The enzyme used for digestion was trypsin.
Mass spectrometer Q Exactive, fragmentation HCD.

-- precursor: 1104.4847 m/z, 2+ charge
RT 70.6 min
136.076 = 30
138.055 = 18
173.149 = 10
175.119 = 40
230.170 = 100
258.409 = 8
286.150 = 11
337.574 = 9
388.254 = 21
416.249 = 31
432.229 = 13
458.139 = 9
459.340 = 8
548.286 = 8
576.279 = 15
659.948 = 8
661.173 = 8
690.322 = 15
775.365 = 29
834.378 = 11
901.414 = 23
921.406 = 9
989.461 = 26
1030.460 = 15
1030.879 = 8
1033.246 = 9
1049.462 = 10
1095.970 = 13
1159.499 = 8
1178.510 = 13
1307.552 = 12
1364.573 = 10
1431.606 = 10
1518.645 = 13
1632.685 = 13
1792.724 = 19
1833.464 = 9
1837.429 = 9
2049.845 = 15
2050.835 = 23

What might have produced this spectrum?
* [TMT6plex]-WC[Carbamidomethyl]NSGSQEEGYSQYQR [very high, 99%]

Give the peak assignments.
175.119	y1 +R
901.414	y7
1030.460	y8 +E
1159.499	y9 +E
1431.606	y12 +GSQ
1518.645	y13 +S
1632.685	y14 +N
1792.724	y15 +C[Carbamidomethyl]
416.249	b1 +[TMT6plex]-W
576.279	b2 +C[Carbamidomethyl]
690.322	b3 +N
834.378	b5 +SG
921.406	b6 +S
1049.462	b7 +Q
1178.510	b8 +E
1307.552	b9 +E
1364.573	b10 +G
286.150	y2-NH3
388.254	a1
548.286	a2
1095.970	precursor-NH3^2
136.076	imm Y
230.170	intact tag

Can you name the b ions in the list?
b1, b2, b3, b5, b6, b7, b8, b9 and b10.

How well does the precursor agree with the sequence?
That is an error of +0.3 ppm, since the calculated m/z is 1104.4843.

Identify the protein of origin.
THO complex subunit 7 homolog (Thoc7, Q7TMY4), residues 37 to 52.